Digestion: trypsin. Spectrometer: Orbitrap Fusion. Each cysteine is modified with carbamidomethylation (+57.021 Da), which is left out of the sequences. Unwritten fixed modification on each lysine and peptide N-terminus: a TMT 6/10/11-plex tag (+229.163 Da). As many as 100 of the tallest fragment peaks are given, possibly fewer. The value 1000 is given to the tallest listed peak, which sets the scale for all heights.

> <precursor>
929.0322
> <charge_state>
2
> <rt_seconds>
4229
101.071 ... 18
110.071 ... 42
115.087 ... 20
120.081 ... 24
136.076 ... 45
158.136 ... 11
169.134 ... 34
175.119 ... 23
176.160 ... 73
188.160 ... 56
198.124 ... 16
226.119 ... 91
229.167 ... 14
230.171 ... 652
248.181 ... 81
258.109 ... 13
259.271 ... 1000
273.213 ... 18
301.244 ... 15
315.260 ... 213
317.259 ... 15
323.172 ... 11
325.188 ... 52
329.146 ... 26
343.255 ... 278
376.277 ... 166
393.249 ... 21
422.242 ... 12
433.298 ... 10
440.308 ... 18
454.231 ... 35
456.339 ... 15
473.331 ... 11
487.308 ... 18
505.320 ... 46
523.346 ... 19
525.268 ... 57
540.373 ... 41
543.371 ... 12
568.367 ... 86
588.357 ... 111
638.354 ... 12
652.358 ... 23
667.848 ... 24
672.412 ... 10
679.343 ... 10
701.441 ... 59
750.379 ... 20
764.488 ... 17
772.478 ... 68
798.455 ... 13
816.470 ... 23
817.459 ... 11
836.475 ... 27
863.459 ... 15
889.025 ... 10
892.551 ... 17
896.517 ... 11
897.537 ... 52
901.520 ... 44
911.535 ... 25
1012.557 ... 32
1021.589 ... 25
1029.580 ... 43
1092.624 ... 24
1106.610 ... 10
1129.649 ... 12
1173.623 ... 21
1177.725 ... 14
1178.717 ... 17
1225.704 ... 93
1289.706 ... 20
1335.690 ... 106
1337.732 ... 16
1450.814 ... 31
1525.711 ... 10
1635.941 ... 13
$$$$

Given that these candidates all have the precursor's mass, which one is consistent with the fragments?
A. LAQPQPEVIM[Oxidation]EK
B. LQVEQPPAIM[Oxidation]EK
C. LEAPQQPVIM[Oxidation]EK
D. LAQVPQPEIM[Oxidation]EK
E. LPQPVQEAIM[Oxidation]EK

LPQPVQEAIM[Oxidation]EK, labeled E. Totals of matched b and y ions: 5 for A, 7 for B, 6 for C, 5 for D and 12 for E.

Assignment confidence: near certain
Labelled peaks:
- cleaved tag, 230.171
- b1, 343.255
- a1, 315.260
- y1, 376.277
- y3-CH4SO, 588.357
- y9-CH4SO, 1225.704
- b3, 568.367
- y5-CH4SO, 772.478
- y4-CH4SO, 701.441
- PVQEA internal, 525.268
- QPV internal, 325.188
- y2, 505.320
- y6-CH4SO, 901.520
- y7-CH4SO, 1029.580
- a3, 540.373
- PVQE internal, 454.231
- y11-CH4SO, 1450.814
- y5, 836.475
- QEA internal, 329.146
- b7, 1021.589
- b8, 1092.624
- y3, 652.358
- y9, 1289.706
- b2, 440.308
- immonium Q, 101.071
- y2-H2O, 487.308
- b5, 764.488
- b6, 892.551
- PQPV internal, 422.242
- PVQEAI internal, 638.354
- PQP internal, 323.172
- PQPVQE internal, 679.343